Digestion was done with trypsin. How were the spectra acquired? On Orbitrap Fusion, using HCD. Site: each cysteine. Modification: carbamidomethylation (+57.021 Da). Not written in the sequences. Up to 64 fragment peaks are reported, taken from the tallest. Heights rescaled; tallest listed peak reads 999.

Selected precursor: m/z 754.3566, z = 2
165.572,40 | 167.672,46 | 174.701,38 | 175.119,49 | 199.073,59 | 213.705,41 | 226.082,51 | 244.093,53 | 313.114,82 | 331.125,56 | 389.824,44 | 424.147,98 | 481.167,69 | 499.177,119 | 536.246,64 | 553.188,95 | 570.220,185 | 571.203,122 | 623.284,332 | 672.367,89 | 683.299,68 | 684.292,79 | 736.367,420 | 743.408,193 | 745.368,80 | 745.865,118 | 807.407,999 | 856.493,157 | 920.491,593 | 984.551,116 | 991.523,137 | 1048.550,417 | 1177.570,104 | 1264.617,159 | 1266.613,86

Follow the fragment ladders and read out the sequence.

Precursor m/z = 754.3566, charge = 2+, neutral mass = 1506.699 Da.

y ions: C-terminus first, starting mass water plus a proton (19.018):
y1 175.119: +156.101 = R
y ion 536.246: +361.127 = residues not identified by this step
y ion 623.284: +87.038 = S
y ion 736.367: +113.083 = L/I
y ion 807.407: +71.040 = A
y ion 920.491: +113.084 = L/I
y ion 991.523: +71.032 = A
y ion 1048.550: +57.027 = G
y ion 1264.617: +216.067 = a gap consistent with D + T, or E + S
Going from the last y ion to the whole peptide (MH+): 243.09 = a gap consistent with D + Q, or E + N, or G + W

b series, reading in from the N-terminus, initial value a proton (1.007):
b2 244.093: +243.086 = a gap consistent with D + Q, or E + N, or G + W
b3 331.125: +87.032 = S

From b 331.125, y 1048.550 and the neutral mass: 129.04 = E

Reading, N- to C-terminus: [243.086]SEGALALS[361.127]R (unresolved stretches are given as masses). L stands for leucine or isoleucine, which have the same mass.

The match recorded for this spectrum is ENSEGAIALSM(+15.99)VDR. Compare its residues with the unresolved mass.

Gap 243.086 -> EN (243.086)
Gap 361.127 -> M(+15.99)VD (361.131)
Calculated mass 1506.698 Da; observed 1506.699 Da.

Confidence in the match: 99%
Annotation: y1 at 175.12; y4 at 536.25; y5 at 623.28; y6 at 736.37; y7 at 807.41; y8 at 920.49; y9 at 991.52; y10 at 1048.55; y11 at 1177.57; y12 at 1264.62; b2 at 244.09; b3 at 331.13; y6-CH4SO at 672.37; y7-CH4SO at 743.41; y8-CH4SO at 856.49; y10-CH4SO at 984.55; b2-H2O at 226.08; b3-H2O at 313.11; b5-H2O at 499.18; b6-H2O at 570.22; b6-NH3 at 571.20; b7-H2O at 683.30; b7-NH3 at 684.29